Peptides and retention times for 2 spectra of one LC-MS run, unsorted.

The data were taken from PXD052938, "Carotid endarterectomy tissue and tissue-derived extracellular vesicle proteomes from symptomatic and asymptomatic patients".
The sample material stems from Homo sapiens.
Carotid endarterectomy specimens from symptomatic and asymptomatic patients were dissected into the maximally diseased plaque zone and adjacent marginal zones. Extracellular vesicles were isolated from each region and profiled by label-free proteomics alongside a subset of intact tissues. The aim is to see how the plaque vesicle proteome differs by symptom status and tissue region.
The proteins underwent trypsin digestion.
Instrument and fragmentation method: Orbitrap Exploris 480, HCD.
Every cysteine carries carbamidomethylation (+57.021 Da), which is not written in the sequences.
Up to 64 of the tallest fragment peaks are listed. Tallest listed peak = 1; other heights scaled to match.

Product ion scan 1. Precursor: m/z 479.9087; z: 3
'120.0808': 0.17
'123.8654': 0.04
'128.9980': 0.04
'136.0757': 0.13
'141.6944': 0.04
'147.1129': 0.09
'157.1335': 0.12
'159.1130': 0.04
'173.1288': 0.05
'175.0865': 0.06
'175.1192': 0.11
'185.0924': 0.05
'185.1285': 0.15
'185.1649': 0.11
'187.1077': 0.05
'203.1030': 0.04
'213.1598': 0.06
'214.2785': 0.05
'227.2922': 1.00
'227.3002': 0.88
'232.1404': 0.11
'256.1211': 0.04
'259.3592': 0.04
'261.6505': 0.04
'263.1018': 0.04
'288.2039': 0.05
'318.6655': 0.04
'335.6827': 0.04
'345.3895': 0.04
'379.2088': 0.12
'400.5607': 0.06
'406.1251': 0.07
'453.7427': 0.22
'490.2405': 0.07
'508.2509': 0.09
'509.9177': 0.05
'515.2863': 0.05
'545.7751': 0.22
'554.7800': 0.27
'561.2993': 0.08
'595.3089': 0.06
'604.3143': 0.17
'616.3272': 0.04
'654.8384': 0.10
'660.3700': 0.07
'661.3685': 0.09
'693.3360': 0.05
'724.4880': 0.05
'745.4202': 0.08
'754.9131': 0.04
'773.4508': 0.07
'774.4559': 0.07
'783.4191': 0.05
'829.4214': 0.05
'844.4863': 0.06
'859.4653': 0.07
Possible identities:
#1 ETVW(ox)RLEEFGR | strong
Explained peaks: imm(F) at 120.0808, y1 at 175.1192, a2 at 203.1030, y2 at 232.1404, y3 at 379.2088, y7^2 at 453.7427, y4-H2O at 490.2405, y4 at 508.2509, y8-H2O^2 at 545.7751, y8^2 at 554.7800, y9-H2O^2 at 595.3089, y9^2 at 604.3143, y10^2 at 654.8384, b6-H2O at 783.4191
RT (min): 44.2

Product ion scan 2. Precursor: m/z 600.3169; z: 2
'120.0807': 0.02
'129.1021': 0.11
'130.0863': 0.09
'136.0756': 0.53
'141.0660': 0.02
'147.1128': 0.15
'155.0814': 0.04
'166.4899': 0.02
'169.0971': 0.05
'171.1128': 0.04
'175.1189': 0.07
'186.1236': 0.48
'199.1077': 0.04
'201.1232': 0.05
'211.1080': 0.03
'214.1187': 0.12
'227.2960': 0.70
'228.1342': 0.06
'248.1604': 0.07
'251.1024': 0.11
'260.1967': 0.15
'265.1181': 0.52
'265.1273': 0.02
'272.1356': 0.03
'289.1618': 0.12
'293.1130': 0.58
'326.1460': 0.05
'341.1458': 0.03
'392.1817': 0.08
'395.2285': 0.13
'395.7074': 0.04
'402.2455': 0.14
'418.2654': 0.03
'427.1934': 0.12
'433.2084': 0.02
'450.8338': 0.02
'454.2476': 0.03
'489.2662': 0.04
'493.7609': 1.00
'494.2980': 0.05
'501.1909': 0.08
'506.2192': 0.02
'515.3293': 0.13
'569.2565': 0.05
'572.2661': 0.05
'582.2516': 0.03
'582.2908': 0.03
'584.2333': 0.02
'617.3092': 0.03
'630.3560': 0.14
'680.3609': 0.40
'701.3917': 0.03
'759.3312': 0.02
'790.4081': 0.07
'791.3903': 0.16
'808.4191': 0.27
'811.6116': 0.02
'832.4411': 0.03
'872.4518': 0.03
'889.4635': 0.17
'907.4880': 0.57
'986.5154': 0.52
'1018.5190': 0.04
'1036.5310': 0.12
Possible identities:
#1 NVPGGEIDASLK | very strong
Explained peaks: y1-H2O at 129.1021, y1-NH3 at 130.0863, y1 at 147.1128, a2 at 186.1236, b2 at 214.1187, y2 at 260.1967, PGGE internal at 341.1458, y4 at 418.2654, y10^2 at 493.7609, PGGEID internal at 569.2565, y8 at 832.4411, y9 at 889.4635, y10 at 986.5154
RT (min): 32.5